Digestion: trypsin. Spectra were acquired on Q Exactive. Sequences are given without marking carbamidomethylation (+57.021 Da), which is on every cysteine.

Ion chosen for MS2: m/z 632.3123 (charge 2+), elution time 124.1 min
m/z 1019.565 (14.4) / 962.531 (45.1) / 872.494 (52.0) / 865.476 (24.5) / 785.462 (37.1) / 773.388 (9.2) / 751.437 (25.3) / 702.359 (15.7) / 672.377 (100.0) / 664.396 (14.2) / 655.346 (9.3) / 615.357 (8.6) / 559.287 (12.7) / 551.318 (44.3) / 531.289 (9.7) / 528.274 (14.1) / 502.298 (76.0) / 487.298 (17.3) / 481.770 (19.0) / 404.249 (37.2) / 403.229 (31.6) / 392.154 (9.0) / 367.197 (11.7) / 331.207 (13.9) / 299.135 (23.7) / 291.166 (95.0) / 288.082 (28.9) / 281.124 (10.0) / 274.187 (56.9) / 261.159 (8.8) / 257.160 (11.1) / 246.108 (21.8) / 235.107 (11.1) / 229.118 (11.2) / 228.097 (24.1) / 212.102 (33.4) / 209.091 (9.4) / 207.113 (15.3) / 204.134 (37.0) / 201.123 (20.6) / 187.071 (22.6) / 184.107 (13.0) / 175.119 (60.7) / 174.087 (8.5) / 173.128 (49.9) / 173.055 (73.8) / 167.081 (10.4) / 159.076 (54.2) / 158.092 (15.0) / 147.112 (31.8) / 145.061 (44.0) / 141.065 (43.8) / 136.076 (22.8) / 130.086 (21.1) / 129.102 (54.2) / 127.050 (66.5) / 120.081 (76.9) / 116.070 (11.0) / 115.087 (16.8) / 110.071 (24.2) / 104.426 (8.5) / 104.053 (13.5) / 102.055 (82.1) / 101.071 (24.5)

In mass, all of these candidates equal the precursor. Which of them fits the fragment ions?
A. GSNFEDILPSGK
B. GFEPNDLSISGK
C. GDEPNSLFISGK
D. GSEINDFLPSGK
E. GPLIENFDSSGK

C, which is GDEPNSLFISGK.

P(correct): 99%
Peak labels:
mz,ion
147.112,y1+ +K
204.134,y2+ +G
291.166,y3+ +S
404.249,y4+ +I
551.318,y5+ +F
664.396,y6+ +L
751.437,y7+ +S
865.476,y8+ +N
962.531,y9+ +P
481.770,y9++
173.055,b2+ +GD
129.102,y1-H2O+
130.086,y1-NH3+
145.061,a2+
281.124,int. PNS-H2O
299.135,int. PNS
559.287,int. PNSLF
102.055,immonium E
120.081,immonium F